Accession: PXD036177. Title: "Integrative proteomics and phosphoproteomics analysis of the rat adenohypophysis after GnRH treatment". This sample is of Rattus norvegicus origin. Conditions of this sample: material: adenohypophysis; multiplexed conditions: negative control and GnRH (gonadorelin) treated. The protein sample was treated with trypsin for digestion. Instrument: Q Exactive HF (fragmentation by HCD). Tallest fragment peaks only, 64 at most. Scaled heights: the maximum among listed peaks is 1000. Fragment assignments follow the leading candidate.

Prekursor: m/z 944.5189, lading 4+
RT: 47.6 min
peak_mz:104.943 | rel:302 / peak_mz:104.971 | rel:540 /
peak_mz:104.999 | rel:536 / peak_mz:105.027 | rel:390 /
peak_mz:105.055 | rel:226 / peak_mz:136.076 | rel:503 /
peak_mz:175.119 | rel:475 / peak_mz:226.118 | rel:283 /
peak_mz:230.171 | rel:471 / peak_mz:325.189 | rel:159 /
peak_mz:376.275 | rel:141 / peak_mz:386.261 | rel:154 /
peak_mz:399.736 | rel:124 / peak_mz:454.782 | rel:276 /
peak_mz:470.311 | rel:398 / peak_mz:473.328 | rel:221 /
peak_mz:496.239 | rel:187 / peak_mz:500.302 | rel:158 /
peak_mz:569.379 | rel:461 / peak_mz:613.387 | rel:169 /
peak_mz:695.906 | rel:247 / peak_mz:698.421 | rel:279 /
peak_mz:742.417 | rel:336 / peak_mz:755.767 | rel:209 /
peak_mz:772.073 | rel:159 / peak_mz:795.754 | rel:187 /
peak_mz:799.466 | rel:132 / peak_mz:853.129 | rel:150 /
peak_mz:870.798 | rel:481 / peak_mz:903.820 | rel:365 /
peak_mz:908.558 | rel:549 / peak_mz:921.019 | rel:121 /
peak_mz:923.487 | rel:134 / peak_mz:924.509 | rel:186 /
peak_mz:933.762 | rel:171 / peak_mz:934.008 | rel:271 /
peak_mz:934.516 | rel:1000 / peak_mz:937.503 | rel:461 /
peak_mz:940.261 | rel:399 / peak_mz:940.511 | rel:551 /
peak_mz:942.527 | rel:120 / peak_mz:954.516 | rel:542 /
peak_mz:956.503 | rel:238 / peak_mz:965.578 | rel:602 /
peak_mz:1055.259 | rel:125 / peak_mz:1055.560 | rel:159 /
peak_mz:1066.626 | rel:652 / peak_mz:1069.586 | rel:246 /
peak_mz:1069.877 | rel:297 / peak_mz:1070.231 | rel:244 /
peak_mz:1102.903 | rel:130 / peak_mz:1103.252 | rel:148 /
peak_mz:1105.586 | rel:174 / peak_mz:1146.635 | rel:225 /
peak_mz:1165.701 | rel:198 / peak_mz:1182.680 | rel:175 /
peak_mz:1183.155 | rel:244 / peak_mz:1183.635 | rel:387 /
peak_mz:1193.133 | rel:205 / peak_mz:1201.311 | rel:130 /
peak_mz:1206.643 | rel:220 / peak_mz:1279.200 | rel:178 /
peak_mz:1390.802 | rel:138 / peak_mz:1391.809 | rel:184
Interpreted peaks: no assignments
Assignment: no confident match
Neutral mass: 3774.046 Da